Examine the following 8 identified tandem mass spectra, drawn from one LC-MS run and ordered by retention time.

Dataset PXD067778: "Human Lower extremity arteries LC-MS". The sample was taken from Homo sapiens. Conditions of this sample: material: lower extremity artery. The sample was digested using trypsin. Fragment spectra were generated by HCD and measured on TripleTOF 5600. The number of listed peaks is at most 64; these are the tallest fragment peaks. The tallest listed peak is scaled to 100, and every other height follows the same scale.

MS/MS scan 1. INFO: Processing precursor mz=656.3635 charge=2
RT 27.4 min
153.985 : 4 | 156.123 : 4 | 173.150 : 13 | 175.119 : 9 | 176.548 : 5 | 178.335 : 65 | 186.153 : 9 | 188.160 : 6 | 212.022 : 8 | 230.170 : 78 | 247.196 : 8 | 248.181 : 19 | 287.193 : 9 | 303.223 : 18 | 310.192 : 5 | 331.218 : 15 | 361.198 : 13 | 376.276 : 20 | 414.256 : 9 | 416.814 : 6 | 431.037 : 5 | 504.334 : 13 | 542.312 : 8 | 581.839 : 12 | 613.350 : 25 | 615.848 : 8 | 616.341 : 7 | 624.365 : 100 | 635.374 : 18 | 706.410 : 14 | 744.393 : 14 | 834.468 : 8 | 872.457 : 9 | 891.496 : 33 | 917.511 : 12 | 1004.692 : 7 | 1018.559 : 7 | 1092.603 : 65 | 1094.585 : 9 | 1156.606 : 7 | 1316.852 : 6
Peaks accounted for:
376.276	y1 +K[TMT6plex]
504.334	y2 +Q
635.374	y3 +M
706.410	y4 +A
834.468	y5 +Q
331.218	b1 +[TMT6plex]-T
917.511	y6-CH4SO
414.256	b2-CH4SO
542.312	b3-CH4SO
613.350	b4-CH4SO
744.393	b5-CH4SO
303.223	a1
624.365	precursor-CH4SO²⁺
230.170	tag ion
Peptide call: [TMT6plex]-TM[Oxidation]QAMQK[TMT6plex]
Probability correct: 90%
Mods: a TMT 6/10/11-plex tag on the N-terminus, oxidation on M2 and a TMT 6/10/11-plex tag on K7; Chemical formula: C49[13C]8H100N12[15N]2O16S2; Taxon: Homo sapiens

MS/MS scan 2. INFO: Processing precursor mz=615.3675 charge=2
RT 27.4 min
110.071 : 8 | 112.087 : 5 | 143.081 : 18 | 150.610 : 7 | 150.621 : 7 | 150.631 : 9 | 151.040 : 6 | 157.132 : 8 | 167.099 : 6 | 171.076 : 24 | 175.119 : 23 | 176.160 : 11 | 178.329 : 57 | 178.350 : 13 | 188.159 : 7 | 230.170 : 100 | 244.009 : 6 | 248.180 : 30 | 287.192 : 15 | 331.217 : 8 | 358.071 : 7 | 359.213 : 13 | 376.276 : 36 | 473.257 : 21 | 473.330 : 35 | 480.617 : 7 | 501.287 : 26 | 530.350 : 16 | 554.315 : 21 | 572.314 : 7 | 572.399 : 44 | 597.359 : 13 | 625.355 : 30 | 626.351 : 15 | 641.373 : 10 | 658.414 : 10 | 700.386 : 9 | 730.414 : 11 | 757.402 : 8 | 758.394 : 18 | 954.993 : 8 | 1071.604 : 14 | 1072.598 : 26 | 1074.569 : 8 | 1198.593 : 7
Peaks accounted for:
376.276	y1 +K[TMT6plex]
473.330	y2 +P
530.350	y3 +G
658.414	y4 +Q
359.213	b1 +[TMT6plex]-E
473.257	b2 +N
572.314	b3 +V
700.386	b4 +Q
757.402	b5 +G
641.373	y4-NH3
554.315	b3-H2O
331.217	a1
230.170	tag ion
Peptide call: [TMT6plex]-ENVQGPK[TMT6plex]
Probability correct: 99%
Mods: a TMT 6/10/11-plex tag on the N-terminus and a TMT 6/10/11-plex tag on K7; Chemical formula: C48[13C]8H94N12[15N]2O16; Taxon: Homo sapiens

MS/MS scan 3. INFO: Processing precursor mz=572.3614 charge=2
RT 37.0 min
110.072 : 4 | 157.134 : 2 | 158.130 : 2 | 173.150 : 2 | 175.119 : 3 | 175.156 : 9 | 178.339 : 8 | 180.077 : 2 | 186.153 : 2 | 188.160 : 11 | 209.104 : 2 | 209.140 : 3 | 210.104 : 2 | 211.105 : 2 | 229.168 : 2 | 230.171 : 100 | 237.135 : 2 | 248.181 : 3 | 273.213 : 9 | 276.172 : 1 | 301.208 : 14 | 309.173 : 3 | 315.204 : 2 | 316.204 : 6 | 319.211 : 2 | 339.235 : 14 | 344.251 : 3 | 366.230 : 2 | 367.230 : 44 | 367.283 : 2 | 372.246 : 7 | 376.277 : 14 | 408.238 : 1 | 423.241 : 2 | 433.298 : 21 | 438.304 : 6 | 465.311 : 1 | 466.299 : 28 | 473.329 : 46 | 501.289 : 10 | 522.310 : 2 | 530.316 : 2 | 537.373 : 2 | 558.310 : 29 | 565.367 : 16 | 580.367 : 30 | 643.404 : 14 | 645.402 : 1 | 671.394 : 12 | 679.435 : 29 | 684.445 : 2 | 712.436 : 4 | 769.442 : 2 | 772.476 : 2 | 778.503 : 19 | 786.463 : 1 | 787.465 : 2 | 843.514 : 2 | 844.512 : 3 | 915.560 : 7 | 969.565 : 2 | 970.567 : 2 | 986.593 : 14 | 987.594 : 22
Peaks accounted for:
376.277	y1 +K[TMT6plex]
473.329	y2 +P
772.476	y5 +EGI
843.514	y6 +A
301.208	b1 +[TMT6plex]-A
372.246	b2 +A
501.289	b3 +E
558.310	b4 +G
671.394	b5 +I
273.213	a1
344.251	a2
530.316	a4
643.404	a5
230.171	tag ion
Peptide call: [TMT6plex]-AAEGIPK[TMT6plex]
Probability correct: 99%
Mods: a TMT 6/10/11-plex tag on the N-terminus and a TMT 6/10/11-plex tag on K7; Chemical formula: C46[13C]8H92N10[15N]2O14; Taxon: Homo sapiens

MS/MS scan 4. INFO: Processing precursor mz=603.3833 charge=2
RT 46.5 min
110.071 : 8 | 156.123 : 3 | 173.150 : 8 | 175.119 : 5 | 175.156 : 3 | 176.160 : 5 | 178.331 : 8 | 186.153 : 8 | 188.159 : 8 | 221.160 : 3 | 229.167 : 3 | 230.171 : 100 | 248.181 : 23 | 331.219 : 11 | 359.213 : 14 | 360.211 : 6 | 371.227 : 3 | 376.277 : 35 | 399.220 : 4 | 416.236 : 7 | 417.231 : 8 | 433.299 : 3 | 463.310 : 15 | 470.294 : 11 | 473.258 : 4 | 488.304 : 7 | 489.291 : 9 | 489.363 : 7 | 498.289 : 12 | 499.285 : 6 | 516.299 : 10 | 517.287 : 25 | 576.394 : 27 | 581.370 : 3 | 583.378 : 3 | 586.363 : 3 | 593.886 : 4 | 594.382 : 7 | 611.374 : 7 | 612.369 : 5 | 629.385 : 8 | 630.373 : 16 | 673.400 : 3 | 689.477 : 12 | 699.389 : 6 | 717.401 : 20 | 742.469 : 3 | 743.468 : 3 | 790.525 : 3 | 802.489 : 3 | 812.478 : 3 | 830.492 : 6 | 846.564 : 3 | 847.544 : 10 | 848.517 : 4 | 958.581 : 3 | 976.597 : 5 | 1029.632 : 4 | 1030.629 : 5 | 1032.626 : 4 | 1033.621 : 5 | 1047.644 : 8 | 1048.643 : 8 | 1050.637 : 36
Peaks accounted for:
376.277	y1 +K[TMT6plex]
489.363	y2 +I
576.394	y3 +S
689.477	y4 +I
790.525	y5 +T
847.544	y6 +G
359.213	b1 +[TMT6plex]-E
416.236	b2 +G
517.287	b3 +T
630.373	b4 +I
717.401	b5 +S
830.492	b6 +I
699.389	b5-H2O
812.478	b6-H2O
331.219	a1
489.291	a3
802.489	a6
594.382	precursor-H2O²⁺
230.171	tag ion
Peptide call: [TMT6plex]-EGTISIK[TMT6plex]
Probability correct: 99%
Mods: a TMT 6/10/11-plex tag on the N-terminus and a TMT 6/10/11-plex tag on K7; Chemical formula: C48[13C]8H98N10[15N]2O16; Taxon: Homo sapiens

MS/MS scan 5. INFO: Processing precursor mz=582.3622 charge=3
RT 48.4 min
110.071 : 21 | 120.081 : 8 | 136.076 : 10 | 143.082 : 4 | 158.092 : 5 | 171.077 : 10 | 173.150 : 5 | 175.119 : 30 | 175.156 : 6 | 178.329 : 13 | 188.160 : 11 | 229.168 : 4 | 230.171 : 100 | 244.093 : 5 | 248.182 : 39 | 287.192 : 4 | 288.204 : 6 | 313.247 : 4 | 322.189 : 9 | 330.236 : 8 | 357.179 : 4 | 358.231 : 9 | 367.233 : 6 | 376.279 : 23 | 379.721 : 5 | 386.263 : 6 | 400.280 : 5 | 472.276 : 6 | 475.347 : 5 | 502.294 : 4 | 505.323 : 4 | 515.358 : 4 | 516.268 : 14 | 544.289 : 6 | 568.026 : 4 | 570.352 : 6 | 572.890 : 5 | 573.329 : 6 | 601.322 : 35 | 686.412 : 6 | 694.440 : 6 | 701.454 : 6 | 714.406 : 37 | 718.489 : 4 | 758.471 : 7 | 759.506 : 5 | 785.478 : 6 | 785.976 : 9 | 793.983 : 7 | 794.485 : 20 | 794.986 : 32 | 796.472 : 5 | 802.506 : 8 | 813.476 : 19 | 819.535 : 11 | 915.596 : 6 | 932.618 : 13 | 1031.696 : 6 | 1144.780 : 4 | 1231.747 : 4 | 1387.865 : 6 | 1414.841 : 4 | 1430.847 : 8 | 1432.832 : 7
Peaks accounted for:
175.119	y1 +R
718.489	y4 +SVK[TMT6plex]
819.535	y5 +T
932.618	y6 +I
1031.696	y7 +V
1144.780	y8 +L
572.890	y8²⁺
1387.865	y11 +GGE
694.440	y11²⁺
358.231	b1 +[TMT6plex]-Q
472.276	b3 +GG
601.322	b4 +E
714.406	b5 +L
813.476	b6 +V
785.976	b11²⁺
158.092	y1-NH3
515.358	y2-NH3
701.454	y4-NH3
802.506	y5-NH3
915.596	y6-NH3
330.236	a1
573.329	a4
686.412	a5
785.478	a6
357.179	int GGEL
230.171	tag ion
Peptide call: [TMT6plex]-QGGELVITSVK[TMT6plex]R
Probability correct: 99%
Mods: a TMT 6/10/11-plex tag on the N-terminus and a TMT 6/10/11-plex tag on K11; Chemical formula: C71[13C]8H139N19[15N]2O22; Taxon: Homo sapiens

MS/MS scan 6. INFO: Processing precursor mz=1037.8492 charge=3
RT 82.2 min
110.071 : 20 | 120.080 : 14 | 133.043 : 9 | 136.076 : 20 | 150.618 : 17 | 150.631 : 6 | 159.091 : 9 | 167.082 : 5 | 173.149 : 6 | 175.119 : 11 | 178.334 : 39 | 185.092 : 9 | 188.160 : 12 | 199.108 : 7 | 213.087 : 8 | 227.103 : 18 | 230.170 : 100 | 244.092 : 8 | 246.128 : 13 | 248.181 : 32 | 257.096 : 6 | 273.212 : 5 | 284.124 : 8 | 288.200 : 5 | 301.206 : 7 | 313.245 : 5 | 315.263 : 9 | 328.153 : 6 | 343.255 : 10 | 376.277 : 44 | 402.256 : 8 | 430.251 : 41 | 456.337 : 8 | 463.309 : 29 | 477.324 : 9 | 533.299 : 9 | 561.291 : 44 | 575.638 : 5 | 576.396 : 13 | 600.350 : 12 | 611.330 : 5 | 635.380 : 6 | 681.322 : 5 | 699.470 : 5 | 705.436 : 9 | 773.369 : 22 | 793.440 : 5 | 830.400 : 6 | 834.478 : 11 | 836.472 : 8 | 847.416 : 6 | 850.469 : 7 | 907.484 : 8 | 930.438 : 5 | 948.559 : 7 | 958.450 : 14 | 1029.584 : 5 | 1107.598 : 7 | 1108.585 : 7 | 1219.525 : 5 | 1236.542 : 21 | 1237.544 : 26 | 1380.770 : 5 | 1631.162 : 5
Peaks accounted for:
376.277	y1 +K[TMT6plex]
463.309	y2 +S
576.396	y3 +L
705.436	y4 +E
834.478	y5 +E
1107.598	y7 +C[Carbamidomethyl]I
301.206	b1 +[TMT6plex]-A
430.251	b2 +E
561.291	b3 +M
773.369	b5 +PD
830.400	b6 +G
958.450	b7 +Q
1236.542	b9 +YD
1219.525	b9-NH3
273.212	a1
402.256	a2
533.299	a3
328.153	int PET
133.043	C(cam) immonium
136.076	Y immonium
230.170	tag ion
1237.544	b9+i
Peptide call: [TMT6plex]-AEMPDGQYDPETGTGLLC[Carbamidomethyl]IEELSK[TMT6plex]
Probability correct: 99%
Mods: a TMT 6/10/11-plex tag on the N-terminus, carbamidomethylation on C18 and a TMT 6/10/11-plex tag on K24; Chemical formula: C128[13C]8H217N29[15N]2O47S2; Taxon: Homo sapiens

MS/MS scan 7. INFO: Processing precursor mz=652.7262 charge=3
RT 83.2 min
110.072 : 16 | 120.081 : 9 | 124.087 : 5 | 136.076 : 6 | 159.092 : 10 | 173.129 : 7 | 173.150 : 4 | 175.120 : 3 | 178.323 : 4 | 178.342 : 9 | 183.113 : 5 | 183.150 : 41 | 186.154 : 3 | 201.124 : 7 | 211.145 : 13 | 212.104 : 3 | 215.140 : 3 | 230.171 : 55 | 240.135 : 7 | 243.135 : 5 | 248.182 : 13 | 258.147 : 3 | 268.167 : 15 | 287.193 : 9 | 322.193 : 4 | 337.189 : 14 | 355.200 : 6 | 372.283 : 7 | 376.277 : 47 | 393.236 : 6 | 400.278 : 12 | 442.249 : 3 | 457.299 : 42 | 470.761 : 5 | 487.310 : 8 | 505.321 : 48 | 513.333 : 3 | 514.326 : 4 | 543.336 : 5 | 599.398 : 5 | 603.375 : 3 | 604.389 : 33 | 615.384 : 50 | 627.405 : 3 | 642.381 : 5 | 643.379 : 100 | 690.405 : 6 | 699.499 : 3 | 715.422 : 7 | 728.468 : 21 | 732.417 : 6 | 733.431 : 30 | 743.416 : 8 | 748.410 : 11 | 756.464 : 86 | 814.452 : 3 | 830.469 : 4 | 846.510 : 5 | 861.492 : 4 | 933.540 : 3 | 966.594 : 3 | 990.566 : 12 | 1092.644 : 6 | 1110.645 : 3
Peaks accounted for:
376.277	y1 +K[TMT6plex]
505.321	y2 +E
604.389	y3 +V
733.431	y4 +E
846.510	y5 +L
933.540	y6 +S
990.566	y7 +G
287.193	b1 +[TMT6plex]-G
400.278	b2 +I
457.299	b3 +G
643.379	b4 +W
756.464	b5 +I
966.594	b7 +PI
1110.645	b9 +GS
487.310	y2-H2O
715.422	y4-H2O
1092.644	b9-H2O
372.283	a2
615.384	a4
728.468	a5
173.129	int SL-CO
183.113	int SL-H2O
183.150	int IP-CO
201.124	int SL
211.145	int IP
215.140	int LE-CO
240.135	int IGS-H2O
243.135	int LE
258.147	int IGS
268.167	int PIG
355.200	int PIGS
159.092	W immonium
230.171	tag ion
Peptide call: [TMT6plex]-GIGWIPIGSLEVEK[TMT6plex]
Probability correct: 99%
Mods: a TMT 6/10/11-plex tag on the N-terminus and a TMT 6/10/11-plex tag on K14; Chemical formula: C86[13C]8H152N18[15N]2O24; Taxon: Homo sapiens

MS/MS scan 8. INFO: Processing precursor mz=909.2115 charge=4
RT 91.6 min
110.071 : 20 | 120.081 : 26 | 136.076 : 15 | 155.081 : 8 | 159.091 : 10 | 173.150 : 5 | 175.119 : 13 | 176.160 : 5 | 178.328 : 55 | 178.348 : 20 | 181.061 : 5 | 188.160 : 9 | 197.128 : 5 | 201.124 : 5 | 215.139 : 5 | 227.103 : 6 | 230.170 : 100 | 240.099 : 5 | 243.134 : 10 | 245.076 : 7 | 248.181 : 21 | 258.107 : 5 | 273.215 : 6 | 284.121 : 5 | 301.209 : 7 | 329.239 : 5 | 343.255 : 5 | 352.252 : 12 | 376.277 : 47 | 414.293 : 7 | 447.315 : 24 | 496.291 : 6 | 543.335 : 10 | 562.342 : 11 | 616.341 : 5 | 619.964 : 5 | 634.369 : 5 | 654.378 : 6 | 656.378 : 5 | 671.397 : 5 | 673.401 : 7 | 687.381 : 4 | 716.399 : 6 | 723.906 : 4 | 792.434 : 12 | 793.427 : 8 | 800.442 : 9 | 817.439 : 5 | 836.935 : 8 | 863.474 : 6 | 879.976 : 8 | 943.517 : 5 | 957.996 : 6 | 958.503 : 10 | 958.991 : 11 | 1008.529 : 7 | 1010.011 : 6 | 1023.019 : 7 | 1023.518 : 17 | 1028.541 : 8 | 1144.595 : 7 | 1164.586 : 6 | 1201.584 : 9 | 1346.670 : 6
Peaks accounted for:
376.277	y1 +K[TMT6plex]
447.315	y2 +A
562.342	y3 +D
792.434	y5 +TE
863.474	y6 +A
301.209	b1 +[TMT6plex]-A
414.293	b2 +L
543.335	b3 +E
671.397	b4 +Q
836.935	b12²⁺
957.996	b14²⁺ +LE
273.215	a1
230.170	tag ion
958.503	b14²⁺+i
Peptide call: [TMT6plex]-ALEQQVEEMRTQLEELEDELQATEDAK[TMT6plex]
Probability correct: 90%
Mods: a TMT 6/10/11-plex tag on the N-terminus and a TMT 6/10/11-plex tag on K27; Chemical formula: C147[13C]8H255N37[15N]2O58S; Taxon: Homo sapiens